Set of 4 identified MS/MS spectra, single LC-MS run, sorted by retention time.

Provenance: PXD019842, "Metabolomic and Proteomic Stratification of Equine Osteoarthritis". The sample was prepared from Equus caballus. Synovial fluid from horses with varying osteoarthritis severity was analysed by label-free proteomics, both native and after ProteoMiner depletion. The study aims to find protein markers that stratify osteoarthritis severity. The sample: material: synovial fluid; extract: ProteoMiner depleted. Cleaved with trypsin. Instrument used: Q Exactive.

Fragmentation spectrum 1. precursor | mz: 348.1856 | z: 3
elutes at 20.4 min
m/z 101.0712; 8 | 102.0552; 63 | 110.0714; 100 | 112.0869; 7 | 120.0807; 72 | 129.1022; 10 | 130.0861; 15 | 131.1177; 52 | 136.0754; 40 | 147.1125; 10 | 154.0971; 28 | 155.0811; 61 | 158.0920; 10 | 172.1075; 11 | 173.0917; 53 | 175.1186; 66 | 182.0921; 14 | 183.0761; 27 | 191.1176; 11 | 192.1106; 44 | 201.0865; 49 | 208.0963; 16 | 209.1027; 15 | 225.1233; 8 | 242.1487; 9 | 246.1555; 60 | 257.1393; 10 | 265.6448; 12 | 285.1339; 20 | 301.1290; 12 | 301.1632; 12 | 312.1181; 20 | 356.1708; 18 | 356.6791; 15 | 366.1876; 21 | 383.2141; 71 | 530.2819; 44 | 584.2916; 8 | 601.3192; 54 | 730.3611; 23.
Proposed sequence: LQAEAFHAR (99%)
Ions assigned:
- 101.0712: imm Q
- 102.0552: imm E
- 110.0714: imm H
- 112.0869: imm R-NH3
- 120.0807: imm F
- 158.0920: y1-NH3+
- 173.0917: AE-CO internal
- 175.1186: y1+
- 183.0761: AE-H2O internal
- 192.1106: y3++
- 201.0865: AE internal
- 209.1027: HA internal
- 225.1233: b2-NH3+
- 242.1487: b2+
- 246.1555: y2+
- 257.1393: FH-CO internal
- 265.6448: y4++
- 285.1339: FH internal
- 301.1632: y5++
- 356.1708: AFH internal
- 356.6791: y6-H2O++
- 366.1876: y3-NH3+
- 383.2141: y3+
- 530.2819: y4+
- 584.2916: y5-NH3+
- 601.3192: y5+
- 730.3611: y6+

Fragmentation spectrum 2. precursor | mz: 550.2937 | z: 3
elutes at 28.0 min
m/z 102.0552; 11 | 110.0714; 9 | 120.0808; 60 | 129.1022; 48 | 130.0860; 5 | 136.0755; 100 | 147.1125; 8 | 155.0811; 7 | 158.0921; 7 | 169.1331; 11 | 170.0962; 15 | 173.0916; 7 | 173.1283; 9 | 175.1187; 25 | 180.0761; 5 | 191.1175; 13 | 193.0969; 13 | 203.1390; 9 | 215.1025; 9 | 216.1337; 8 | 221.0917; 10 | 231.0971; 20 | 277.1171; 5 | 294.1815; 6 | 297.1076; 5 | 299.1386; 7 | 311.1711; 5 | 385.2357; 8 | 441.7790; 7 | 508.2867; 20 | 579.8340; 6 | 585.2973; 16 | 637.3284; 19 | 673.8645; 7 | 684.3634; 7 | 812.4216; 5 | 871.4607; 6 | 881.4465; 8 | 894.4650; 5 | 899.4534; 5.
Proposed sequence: EARLDVAGSLEGYLR (99%)
Ions assigned:
- 102.0552: a1+
- 136.0755: imm Y
- 158.0921: y1-NH3+
- 173.0916: a2+
- 175.1187: y1+
- 193.0969: GY-CO internal
- 215.1025: DV internal
- 221.0917: GY internal
- 508.2867: y4+
- 585.2973: b5+
- 637.3284: y5+
- 684.3634: b6+
- 812.4216: b8+
- 871.4607: a9+
- 881.4465: b9-H2O+
- 894.4650: y8+
- 899.4534: b9+

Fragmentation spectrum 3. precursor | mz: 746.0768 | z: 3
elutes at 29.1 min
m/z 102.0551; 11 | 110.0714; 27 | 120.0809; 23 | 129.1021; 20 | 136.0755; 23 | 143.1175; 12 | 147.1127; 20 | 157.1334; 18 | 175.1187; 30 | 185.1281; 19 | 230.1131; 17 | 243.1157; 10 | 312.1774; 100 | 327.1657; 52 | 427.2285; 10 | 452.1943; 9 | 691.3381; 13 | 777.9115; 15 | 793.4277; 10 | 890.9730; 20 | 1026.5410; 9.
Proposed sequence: LATGINLFTNRLEGPVLDHR (90%)
Ions assigned:
- 102.0551: imm E
- 110.0714: imm H
- 120.0809: imm F
- 157.1334: a2+
- 175.1187: y1+
- 185.1281: b2+
- 230.1131: ATG internal
- 312.1774: y2+
- 793.4277: y7+
- 890.9730: y15++
- 1026.5410: y18++

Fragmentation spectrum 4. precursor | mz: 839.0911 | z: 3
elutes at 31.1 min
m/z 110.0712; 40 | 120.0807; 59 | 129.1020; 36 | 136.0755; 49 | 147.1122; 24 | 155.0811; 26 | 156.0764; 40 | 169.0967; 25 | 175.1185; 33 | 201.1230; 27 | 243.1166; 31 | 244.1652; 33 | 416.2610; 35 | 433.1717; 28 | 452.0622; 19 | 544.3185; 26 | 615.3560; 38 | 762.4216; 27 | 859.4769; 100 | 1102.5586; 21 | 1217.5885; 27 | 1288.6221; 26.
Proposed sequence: VSNGAGPM[+15.9949]VVSLVADENPFAQGALR (90%)
Ions assigned:
- 120.0807: imm F
- 155.0811: GP internal
- 169.0967: b2-H2O+
- 175.1185: y1+
- 201.1230: SL internal
- 416.2610: y4+
- 544.3185: y5+
- 615.3560: y6+
- 762.4216: y7+
- 859.4769: y8+
- 1102.5586: y10+
- 1217.5885: y11+
- 1288.6221: y12+